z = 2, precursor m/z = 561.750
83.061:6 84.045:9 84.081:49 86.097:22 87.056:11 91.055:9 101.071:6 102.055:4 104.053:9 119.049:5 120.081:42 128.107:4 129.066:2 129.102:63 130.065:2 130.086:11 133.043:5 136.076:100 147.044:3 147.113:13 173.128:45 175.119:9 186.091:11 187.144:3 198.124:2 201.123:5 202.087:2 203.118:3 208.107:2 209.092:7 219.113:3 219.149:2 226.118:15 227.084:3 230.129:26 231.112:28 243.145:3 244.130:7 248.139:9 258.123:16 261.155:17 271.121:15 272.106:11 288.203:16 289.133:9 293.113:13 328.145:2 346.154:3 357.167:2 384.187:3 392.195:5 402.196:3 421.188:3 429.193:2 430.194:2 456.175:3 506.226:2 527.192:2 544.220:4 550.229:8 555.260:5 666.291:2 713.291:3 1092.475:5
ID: QFYEYMNK
Assignment confidence: firm
Mods: none
Monoisotopic mass: 1121.4852 Da
Matched intensity: 56%
Source protein: Metal-dependent carboxypeptidase (BG04_3741, A0A0B6ASM7)
Location: 11-18
Taxon: Priestia megaterium
Neutral mass: 1121.485 Da
Assigned peaks:
84.045 imm(E-H2O)
84.081 imm(K-NH3)
87.056 imm(N)
101.071 a1
102.055 imm(E)
104.053 imm(M)
120.081 imm(F)
129.102 y1-H2O
130.086 y1-NH3
136.076 imm(Y)
147.113 y1
243.145 y2-H2O
244.130 y2-NH3
248.139 a2
258.123 b2-H2O
261.155 y2
392.195 y3
421.188 b3-H2O
456.175 int(YEY)
550.229 b4-H2O
555.260 y4
666.291 y5-H2O
713.291 b5-H2O

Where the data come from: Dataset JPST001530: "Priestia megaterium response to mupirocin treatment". Organism: Priestia megaterium NBRC 15308 = ATCC 14581. Experimental condition: strain: NBRC 15308 (ATCC 14581). Proteolysis: trypsin. Instrument | Q Exactive.